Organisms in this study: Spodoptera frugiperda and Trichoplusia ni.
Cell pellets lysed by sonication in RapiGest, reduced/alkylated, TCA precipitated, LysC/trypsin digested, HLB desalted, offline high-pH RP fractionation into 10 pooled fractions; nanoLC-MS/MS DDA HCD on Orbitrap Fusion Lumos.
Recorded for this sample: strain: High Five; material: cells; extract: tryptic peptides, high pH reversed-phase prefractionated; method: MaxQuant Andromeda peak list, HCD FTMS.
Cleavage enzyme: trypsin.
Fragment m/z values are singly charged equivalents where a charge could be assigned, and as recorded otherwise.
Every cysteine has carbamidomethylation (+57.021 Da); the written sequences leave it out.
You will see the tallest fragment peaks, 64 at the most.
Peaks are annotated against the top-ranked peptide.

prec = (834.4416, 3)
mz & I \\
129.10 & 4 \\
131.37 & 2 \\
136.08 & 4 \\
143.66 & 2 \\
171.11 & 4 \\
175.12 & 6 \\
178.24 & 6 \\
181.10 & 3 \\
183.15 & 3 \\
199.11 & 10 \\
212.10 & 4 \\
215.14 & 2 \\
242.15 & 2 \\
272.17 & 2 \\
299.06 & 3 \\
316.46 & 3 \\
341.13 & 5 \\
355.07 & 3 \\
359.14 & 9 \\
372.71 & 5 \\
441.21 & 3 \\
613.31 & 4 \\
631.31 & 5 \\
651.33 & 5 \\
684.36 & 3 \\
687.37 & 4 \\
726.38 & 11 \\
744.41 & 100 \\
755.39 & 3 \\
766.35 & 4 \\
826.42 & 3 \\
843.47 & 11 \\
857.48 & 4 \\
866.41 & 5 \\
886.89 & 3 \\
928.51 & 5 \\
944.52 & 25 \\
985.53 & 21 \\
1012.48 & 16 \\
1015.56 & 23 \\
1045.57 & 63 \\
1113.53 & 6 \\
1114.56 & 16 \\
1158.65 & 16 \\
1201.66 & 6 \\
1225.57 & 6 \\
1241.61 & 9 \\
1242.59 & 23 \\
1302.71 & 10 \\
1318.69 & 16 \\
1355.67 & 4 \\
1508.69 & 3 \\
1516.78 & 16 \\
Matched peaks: {"int. PT-CO": 171.11, "y1": 175.12, "int. PT-H2O": 181.10, "int. PT": 199.11, "int. TI": 215.14, "int. LQ": 242.15, "int. PTC-H2O": 341.13, "int. PTC": 359.14, "y6²⁺": 372.71, "b5-H2O": 441.21, "b7": 631.31, "y11-NH3²⁺": 651.33, "b8-H2O": 726.38, "y6": 744.41, "y7": 843.47, "b9": 857.48, "y8": 944.52, "b10": 985.53, "y9": 1045.57, "y10": 1158.65, "y11": 1318.69, "y13": 1516.78}
Best candidate: GTKGDATILQPTCITTVPLIMDR
Assignment confidence: probable
Modifications: only the fixed ones | Chemical formula: C107H185N29O35S2 | Calculated monoisotopic mass: 2500.3029 Da | Error: +0.0 ppm | Share of listed intensity explained: 64% | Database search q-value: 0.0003